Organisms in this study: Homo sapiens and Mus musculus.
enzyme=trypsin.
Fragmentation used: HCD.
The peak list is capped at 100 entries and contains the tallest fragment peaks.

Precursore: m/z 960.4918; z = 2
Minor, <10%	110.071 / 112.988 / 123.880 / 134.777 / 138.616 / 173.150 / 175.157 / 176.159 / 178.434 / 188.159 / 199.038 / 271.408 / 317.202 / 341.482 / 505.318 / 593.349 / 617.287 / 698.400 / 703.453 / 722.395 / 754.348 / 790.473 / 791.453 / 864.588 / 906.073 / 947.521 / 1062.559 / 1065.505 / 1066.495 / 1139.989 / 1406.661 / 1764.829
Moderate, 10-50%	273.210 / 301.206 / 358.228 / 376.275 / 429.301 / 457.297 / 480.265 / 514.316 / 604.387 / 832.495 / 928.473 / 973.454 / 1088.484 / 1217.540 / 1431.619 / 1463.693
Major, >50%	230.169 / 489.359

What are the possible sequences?
[TMT6plex]-AGVGPSC[Carbamidomethyl]DDEVDLK[TMT6plex] (prob. 0.99)

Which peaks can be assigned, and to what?
230.17 is intact tag; 273.21 is a(1); 301.21 is b(1); 358.23 is b(2); 376.28 is y(1); 429.30 is a(3); 457.30 is b(3); 489.36 is y(2); 514.32 is b(4); 604.39 is y(3); 698.40 is b(6); 703.45 is y(4); 832.50 is y(5); 947.52 is y(6); 973.45 is b(8); 1088.48 is b(9); 1406.66 is y(10); 1431.62 is b(12); 1463.69 is y(11)

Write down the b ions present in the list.
b1, b2, b3, b4, b6, b8, b9 and b12.

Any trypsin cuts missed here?
There are none.

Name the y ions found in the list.
y1, y2, y3, y4, y5, y6, y10 and y11.